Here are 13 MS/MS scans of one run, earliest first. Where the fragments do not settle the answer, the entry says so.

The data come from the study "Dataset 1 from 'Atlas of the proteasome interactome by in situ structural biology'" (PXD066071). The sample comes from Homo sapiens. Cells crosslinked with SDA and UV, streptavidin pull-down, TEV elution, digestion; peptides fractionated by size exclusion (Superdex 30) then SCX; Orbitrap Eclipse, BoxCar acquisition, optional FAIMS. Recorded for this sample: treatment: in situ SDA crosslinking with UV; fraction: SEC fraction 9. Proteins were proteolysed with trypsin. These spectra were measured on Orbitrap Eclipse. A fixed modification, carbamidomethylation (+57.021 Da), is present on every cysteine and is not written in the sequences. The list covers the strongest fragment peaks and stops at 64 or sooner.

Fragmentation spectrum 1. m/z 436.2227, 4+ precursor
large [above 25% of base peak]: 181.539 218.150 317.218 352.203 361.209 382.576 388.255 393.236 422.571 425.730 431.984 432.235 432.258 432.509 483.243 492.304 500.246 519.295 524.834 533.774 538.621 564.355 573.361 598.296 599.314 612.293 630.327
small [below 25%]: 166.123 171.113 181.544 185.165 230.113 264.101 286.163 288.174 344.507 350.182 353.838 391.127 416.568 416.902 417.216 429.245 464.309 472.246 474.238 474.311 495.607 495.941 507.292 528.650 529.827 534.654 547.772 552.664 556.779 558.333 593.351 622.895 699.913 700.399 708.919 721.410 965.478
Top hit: RVHVTQEDFE(-18.01)MAVAK
How sure: highly likely, 85%
Alternative assignments: none of these [less likely, 15%]
Formula: C76H120N22O23S
Calculated mass: 1740.8617 Da
Bond coverage: 11 of 14
Peaks accounted for:
171.113 internal-AV
218.150 y2
230.113 internal-TQ
288.174 b5-H2O++
317.218 y3
352.203 b6-H2O++
361.209 b6++
388.255 y4
393.236 b3
417.216 b7-NH3++
425.730 b7++
464.309 a4
474.238 b8-H2O++
483.243 b8++
492.304 b4
519.295 y5
547.772 b9-H2O++
556.779 b9++
593.351 b5
612.293 b10++
630.327 y6
721.410 b6
965.478 b8

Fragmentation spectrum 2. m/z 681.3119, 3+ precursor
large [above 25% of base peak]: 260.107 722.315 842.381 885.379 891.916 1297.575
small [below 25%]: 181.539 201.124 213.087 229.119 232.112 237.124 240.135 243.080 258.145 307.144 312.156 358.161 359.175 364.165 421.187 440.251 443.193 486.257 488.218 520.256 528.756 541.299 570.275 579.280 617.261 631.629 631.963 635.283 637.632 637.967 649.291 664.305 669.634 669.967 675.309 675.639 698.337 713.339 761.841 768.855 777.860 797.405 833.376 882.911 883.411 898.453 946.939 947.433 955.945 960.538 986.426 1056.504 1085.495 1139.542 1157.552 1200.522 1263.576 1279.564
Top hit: MQVEEKPDVTYSDVGGCK
How sure: almost certain, 99%
Formula: C85H136N22O32S2
Calculated mass: 2040.9132 Da
Bond coverage: 16 of 17
Peaks accounted for:
201.124 internal-VT
213.087 internal-PD
229.119 internal-VE
232.112 a2
240.135 internal-EK-H2O
243.080 b2-NH3
258.145 internal-EK
260.107 b2
307.144 y2
312.156 internal-PDV
358.161 internal-VEE
359.175 b3
364.165 y3
421.187 y4
440.251 internal-KPDV
443.193 y8++
486.257 internal-VEEK
488.218 b4
520.256 y5
528.756 b9++
570.275 b10-H2O++
579.280 b10++
617.261 b5
635.283 y6
637.632 y17+++
637.967 y17+++ M+1
649.291 y12++
675.309 prec-H2O+++
675.639 prec-NH3+++
713.339 y13++
722.315 y7
761.841 b13++
768.855 y14-H2O++
777.860 y14++
833.376 y15-H2O++
842.381 y15++
882.911 y16-H2O++
883.411 y16-H2O++ M+1
885.379 y8
891.916 y16++
946.939 y17-H2O++
947.433 y17-NH3++
955.945 y17++
986.426 y9
1056.504 b9
1085.495 y10
1139.542 b10-H2O
1157.552 b10
1200.522 y11
1279.564 y12-H2O
1297.575 y12

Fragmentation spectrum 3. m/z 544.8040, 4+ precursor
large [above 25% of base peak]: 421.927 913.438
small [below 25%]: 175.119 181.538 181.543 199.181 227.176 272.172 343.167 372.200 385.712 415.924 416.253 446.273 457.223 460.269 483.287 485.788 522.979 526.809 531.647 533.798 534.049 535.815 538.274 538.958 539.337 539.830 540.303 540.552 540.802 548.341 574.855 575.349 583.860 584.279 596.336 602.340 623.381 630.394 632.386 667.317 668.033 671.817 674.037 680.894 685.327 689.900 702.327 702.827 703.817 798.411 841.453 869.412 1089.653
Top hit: TNRPDTLDPALLRPGRLDR
How sure: highly likely, 90%
Formula: C92H158N32O29
Calculated mass: 2175.1872 Da
Bond coverage: 8 of 18
Peaks accounted for:
175.119 y1
199.181 internal-LL-CO
227.176 internal-LL
343.167 b6++
372.200 b3
421.927 y11+++
457.223 b8++
460.269 y12+++
483.287 y8-NH3++
531.647 y14+++
539.337 y9-H2O++
539.830 y9-NH3++
540.303 prec-H2O++++
540.552 prec-NH3++++
540.802 prec-NH3++++ M+1
548.341 y9++
574.855 y10-H2O++
575.349 y10-NH3++
583.860 y10++
584.279 b5
602.340 y16+++
623.381 y11-H2O++
632.386 y11++
667.317 b6-H2O
668.033 b18+++
680.894 y12-H2O++
685.327 b6
689.900 y12++
798.411 b7
913.438 b8

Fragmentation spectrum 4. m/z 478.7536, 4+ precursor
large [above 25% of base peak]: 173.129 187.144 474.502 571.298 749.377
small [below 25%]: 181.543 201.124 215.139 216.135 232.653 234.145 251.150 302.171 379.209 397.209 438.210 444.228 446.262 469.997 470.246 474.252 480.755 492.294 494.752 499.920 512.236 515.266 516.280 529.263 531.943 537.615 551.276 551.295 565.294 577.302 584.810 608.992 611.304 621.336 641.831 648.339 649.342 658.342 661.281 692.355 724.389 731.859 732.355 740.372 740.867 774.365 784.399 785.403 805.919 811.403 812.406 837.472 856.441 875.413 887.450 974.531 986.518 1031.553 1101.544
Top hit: SLTLNTNHGHILVDYSK
How sure: almost certain, 99%
Formula: C84H134N24O27
Calculated mass: 1910.9850 Da
Bond coverage: 15 of 16
Peaks accounted for:
173.129 a2
187.144 internal-LT-CO
201.124 b2
215.139 internal-LT
216.135 y2-H2O
234.145 y2
251.150 internal-HI
302.171 b3
397.209 y3
474.252 prec-H2O++++
474.502 prec-NH3++++
499.920 y13+++
512.236 y4
516.280 y9++
529.263 b10-H2O++
537.615 y14+++
571.298 y15+++
584.810 y10++
608.992 y16+++
611.304 y5
641.831 y11++
692.355 y12++
724.389 y6
740.372 y13-H2O++
740.867 y13-NH3++
749.377 y13++
805.919 y14++
837.472 y7
856.441 y15++
974.531 y8
1031.553 y9

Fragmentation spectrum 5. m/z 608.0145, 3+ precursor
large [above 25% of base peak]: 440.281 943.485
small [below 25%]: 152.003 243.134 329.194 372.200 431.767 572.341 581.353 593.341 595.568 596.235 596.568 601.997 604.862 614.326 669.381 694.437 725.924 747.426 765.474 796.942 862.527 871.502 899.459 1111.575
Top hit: TNRIETLDPALIRPGR
How sure: highly likely, 90%
Formula: C78H136N26O24
Calculated mass: 1821.0221 Da
Bond coverage: 6 of 15
Peaks accounted for:
243.134 internal-IE
329.194 y3
372.200 b3
431.767 y8-NH3++
440.281 y8++
581.353 y5-NH3
604.862 y11++
614.326 b5
669.381 b12++
694.437 y6-NH3
725.924 y13++
747.426 b13++
765.474 y7-NH3
862.527 y8-NH3
943.485 b8
1111.575 b10

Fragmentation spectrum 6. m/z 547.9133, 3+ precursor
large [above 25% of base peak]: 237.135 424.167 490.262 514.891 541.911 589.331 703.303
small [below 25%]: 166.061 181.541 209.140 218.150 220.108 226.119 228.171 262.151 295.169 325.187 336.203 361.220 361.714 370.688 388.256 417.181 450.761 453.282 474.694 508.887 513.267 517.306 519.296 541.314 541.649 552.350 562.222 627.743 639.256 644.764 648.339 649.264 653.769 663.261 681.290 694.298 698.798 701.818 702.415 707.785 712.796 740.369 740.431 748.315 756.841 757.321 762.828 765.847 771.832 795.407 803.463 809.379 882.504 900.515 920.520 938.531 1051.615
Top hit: VHVTQEDFEMAVAK with a calcium ion in place of two protons (+37.947 Da) (unlocalised)
How sure: highly likely, 90%
Peaks accounted for:
209.140 a2
218.150 y2
237.135 b2
336.203 b3
388.256 y4
424.167 b7++
474.694 y8++
514.891 y13+++
519.296 y5
541.911 prec-H2O+++
562.222 b9++
627.743 b10++
644.764 y11-H2O++
648.339 y6
653.769 y11++
663.261 b11++
694.298 y12-H2O++
703.303 y12++
712.796 b12++
748.315 b13++
762.828 y13-H2O++
771.832 y13++
795.407 y7

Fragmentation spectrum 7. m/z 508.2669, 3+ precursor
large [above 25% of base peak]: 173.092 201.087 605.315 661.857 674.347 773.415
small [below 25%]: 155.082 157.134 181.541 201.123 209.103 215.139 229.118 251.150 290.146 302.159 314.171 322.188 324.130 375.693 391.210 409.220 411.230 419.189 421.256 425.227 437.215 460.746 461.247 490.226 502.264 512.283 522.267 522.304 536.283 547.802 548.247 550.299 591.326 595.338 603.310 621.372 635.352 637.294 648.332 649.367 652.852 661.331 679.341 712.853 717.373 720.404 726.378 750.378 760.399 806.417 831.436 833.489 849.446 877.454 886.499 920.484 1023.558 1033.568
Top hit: AEIDAHLVALAERD
How sure: almost certain, 99%
Formula: C65H107N19O23
Calculated mass: 1521.7787 Da
Bond coverage: 12 of 13
Peaks accounted for:
173.092 a2
201.087 b2
201.123 internal-ID-CO
209.103 internal-AH
229.118 internal-ID
251.150 internal-HL
290.146 y2
302.159 y5++
314.171 b3
322.188 internal-AHL
324.130 internal-DAH
375.693 b7++
419.189 y3
421.256 internal-AHLV
425.227 b8++
437.215 internal-IDAH
460.746 b9++
490.226 y4
502.264 prec-H2O+++
512.283 y9++
547.802 y10++
603.310 y5
605.315 y11++
637.294 b6
652.852 y12-H2O++
661.857 y12++
674.347 y6
717.373 y13-H2O++
726.378 y13++
750.378 b7
773.415 y7
831.436 b8-H2O
849.446 b8
886.499 y8
920.484 b9
1023.558 y9
1033.568 b10

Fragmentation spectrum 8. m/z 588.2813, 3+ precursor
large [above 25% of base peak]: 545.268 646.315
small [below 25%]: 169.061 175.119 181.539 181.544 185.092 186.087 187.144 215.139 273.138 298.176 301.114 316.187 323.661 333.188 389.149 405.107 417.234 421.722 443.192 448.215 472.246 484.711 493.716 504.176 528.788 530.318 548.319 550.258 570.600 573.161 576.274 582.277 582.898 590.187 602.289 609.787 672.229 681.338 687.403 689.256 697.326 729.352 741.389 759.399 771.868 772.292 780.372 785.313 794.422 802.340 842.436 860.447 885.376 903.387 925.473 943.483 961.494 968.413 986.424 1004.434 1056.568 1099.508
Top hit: ANDCEVLTTLTPDTGR
How sure: almost certain, 99%
Formula: C71H119N21O29S
Calculated mass: 1761.8203 Da
Bond coverage: 12 of 15
Peaks accounted for:
169.061 b2-NH3
175.119 y1
186.087 b2
187.144 internal-LT-CO
215.139 internal-LT
273.138 y5++
298.176 internal-LTT-H2O
301.114 b3
316.187 internal-LTT
323.661 y6++
333.188 y3
389.149 internal-CEV
405.107 internal-DCE
417.234 internal-TTLT
421.722 y8-H2O++
448.215 y4
472.246 y9-H2O++
504.176 internal-DCEV
528.788 y10-H2O++
545.268 y5
573.161 b5-NH3
582.277 prec-H2O+++
590.187 b5
646.315 y6
672.229 b6-NH3
689.256 b6
741.389 y7-H2O
759.399 y7
780.372 y14-H2O++
785.313 b7-NH3
802.340 b7
842.436 y8-H2O
860.447 y8
885.376 b8-H2O
903.387 b8
943.483 y9-H2O
961.494 y9
986.424 b9-H2O
1004.434 b9
1056.568 y10-H2O
1099.508 b10-H2O

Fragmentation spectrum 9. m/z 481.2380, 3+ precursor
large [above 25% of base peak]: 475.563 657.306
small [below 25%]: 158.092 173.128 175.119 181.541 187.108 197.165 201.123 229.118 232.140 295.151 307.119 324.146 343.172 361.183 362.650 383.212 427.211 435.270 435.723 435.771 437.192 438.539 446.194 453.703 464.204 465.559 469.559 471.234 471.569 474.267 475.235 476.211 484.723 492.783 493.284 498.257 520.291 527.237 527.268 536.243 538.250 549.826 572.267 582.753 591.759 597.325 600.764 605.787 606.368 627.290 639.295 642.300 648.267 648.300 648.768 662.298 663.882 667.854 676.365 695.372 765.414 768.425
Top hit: none found

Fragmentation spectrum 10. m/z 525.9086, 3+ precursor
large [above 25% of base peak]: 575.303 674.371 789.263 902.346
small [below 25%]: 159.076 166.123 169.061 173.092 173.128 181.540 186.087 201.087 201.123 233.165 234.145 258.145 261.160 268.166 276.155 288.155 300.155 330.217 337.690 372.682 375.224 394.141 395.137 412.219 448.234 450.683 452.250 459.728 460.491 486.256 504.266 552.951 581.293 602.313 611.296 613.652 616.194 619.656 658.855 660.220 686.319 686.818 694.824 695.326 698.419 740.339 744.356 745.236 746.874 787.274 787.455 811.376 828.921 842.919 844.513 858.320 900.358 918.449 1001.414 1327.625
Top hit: GQFSTDELVAEVEK, carrying an aluminium ion in place of three protons (+23.958 Da) at an undetermined site
How sure: highly likely, 90%
Peaks accounted for:
169.061 b2-NH3
173.092 internal-AE-CO
186.087 b2
201.087 internal-AE
258.145 y2-H2O
276.155 y2
288.155 y5++
300.155 internal-VAE
337.690 y6++
375.224 y3
486.256 y4-H2O
504.266 y4
575.303 y5
660.220 b6
674.371 y6
686.818 y12-H2O++
787.455 y7
789.263 b7
902.346 b8
1001.414 b9

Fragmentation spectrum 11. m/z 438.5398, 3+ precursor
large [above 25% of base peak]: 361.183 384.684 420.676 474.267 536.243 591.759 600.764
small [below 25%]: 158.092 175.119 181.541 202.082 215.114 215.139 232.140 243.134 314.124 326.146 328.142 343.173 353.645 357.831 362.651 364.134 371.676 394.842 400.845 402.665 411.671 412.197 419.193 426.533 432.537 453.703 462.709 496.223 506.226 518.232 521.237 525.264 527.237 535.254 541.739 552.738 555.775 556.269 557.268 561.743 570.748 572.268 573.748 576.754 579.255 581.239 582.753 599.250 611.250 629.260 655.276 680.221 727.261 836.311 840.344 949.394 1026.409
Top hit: IEFSLPDLEGR + a calcium ion in place of two protons (+37.947 Da) (site open)
How sure: highly likely, 90%
Peaks accounted for:
158.092 y1-NH3
175.119 y1
215.114 y2-NH3
215.139 a2
232.140 y2
243.134 b2
314.124 y5++
343.173 y3-H2O
353.645 y6-H2O++
357.831 y9+++
361.183 y3
362.651 y6++
400.845 y10+++
419.193 y7++
432.537 prec-H2O+++
453.703 y8-H2O++
462.709 y8++
474.267 y4
527.237 y9-H2O++
536.243 y9++
591.759 y10-H2O++
600.764 y10++
840.344 b7

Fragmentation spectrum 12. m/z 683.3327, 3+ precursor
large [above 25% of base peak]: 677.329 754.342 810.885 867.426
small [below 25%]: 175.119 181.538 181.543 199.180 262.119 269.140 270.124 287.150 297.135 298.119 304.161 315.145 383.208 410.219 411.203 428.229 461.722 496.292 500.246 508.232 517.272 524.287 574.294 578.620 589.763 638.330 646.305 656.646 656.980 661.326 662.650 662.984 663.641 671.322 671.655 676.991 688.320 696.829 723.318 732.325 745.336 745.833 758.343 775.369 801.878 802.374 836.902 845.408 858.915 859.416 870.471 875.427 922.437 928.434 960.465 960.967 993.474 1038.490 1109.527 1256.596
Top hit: no peptide assigned

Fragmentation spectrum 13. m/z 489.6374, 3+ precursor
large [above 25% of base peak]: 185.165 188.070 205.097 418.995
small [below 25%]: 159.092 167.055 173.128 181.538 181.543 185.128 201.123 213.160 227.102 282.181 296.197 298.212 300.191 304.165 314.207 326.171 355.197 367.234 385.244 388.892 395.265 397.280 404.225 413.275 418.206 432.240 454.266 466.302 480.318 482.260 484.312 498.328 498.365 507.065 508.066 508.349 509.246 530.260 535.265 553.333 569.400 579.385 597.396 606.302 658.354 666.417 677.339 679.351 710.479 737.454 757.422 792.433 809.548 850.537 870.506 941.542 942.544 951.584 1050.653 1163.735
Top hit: VLSLLALVKPEVW
How sure: almost certain, 99%
Formula: C72H119N15O17
Calculated mass: 1465.8908 Da
Bond coverage: 10 of 12
Peaks accounted for:
159.092 immonium W
185.165 a2
205.097 y1
213.160 b2
282.181 b3-H2O
296.197 internal-LSL-H2O
298.212 internal-LLA
300.191 b3
304.165 y2
314.207 internal-LSL
326.171 internal-PEV
355.197 internal-KPE
385.244 internal-SLLA
395.265 b4-H2O
397.280 internal-LALV
413.275 b4
454.266 internal-VKPE
508.349 b5-H2O
530.260 y4
569.400 a6
579.385 b6-H2O
597.396 b6
658.354 y5
710.479 b7
757.422 y6
809.548 b8
870.506 y7
941.542 y8
1163.735 b11